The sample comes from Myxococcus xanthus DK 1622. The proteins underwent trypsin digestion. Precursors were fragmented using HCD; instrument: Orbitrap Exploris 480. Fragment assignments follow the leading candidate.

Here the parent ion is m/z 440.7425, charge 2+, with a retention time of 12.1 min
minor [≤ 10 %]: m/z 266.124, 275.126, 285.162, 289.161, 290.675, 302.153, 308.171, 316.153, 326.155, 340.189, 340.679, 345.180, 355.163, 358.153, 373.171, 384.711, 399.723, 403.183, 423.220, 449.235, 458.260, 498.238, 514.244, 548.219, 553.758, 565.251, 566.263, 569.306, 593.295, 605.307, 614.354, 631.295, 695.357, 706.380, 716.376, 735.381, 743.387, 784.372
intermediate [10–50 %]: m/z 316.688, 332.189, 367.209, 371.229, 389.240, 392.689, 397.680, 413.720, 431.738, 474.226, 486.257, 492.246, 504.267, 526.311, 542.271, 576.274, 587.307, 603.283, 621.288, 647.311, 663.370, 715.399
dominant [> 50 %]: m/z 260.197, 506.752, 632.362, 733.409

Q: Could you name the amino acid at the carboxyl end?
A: That is lysine (K).

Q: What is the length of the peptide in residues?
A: The peptide is 7 residues long.

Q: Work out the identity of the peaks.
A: [(260.20, "y2 +LK"), (389.24, "y3 +E"), (504.27, "y4 +D"), (632.36, "y5 +K"), (316.69, "y5^2"), (733.41, "y6 +T"), (367.21, "y6^2"), (492.25, "b4"), (621.29, "b5 +E"), (371.23, "y3-H2O"), (486.26, "y4-H2O"), (614.35, "y5-H2O"), (308.17, "y5-NH3^2"), (715.40, "y6-H2O"), (716.38, "y6-NH3"), (603.28, "b5-H2O"), (593.30, "a5"), (431.74, "precursor-H2O^2"), (345.18, "internal-TKD"), (355.16, "internal-KDE-H2O"), (373.17, "internal-KDE")]

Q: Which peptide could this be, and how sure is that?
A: FTKDELK
Assignment confidence: 99%